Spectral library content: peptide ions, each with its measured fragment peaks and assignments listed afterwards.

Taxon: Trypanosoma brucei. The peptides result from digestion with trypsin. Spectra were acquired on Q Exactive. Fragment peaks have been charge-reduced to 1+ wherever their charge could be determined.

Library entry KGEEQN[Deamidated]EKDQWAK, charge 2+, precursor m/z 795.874
129.103/65 (y1-H2O)
147.113/30 (y1)
159.092/24 (imm. W)
218.150/44 (y2)
404.230/34 (y3)
444.213/18 (b4)
515.263/22 (y4-NH3)
521.179/18
532.289/39 (y4)
555.242/18 (b5-NH3)
572.269/18 (b5)
626.014/21
640.259/17
669.305/17
673.309/26
687.296/85 (b6)
692.558/18
705.035/26
718.615/19
722.829/34 (b12²⁺)
727.919/20
742.220/22
748.621/20
749.889/17
770.790/33
775.413/20 (y6)
786.874/38 (precursor-H2O²⁺)
787.367/80 (precursor-NH3²⁺)
816.341/24 (b7)
904.453/70 (y7)
1019.481/33 (y8)
1041.448/19 (b9-H2O)
1059.460/59 (b9)
1130.518/23 (y9-NH3)
1187.521/25 (b10)
1239.268/30
1416.639/28
1445.635/32
1462.637/92 (y12)
1590.742/999 (precursor)
Assignment confidence: confident

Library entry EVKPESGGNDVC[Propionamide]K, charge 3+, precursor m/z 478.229
102.056/208 (a1)
110.072/119
127.051/91
129.103/893 (y1-H2O)
130.087/175 (y1-NH3)
147.059/211
147.113/264 (y1)
159.114/72
175.119/101
183.113/356
187.108/118
201.124/205 (a2)
226.155/108 (int KP)
227.103/180 (int PE)
288.204/73
321.159/999 (y2)
339.203/87 (b3-H2O)
341.146/89
385.724/317
408.223/84
420.228/389 (y3)
436.255/276 (b4-H2O)
503.291/93
535.256/446 (y4)
537.303/110
565.299/440 (b5-H2O)
574.333/140
602.787/94 (y11²⁺)
632.272/103 (y5-NH3)
634.321/347
649.296/242 (y5)
689.293/158 (y6-NH3)
691.343/85
706.318/192 (y6)
746.316/137 (y7-NH3)
748.335/121
763.343/188 (y7)
766.371/122 (b8-H2O)
770.442/267
850.380/71 (y8)
Assignment confidence: probable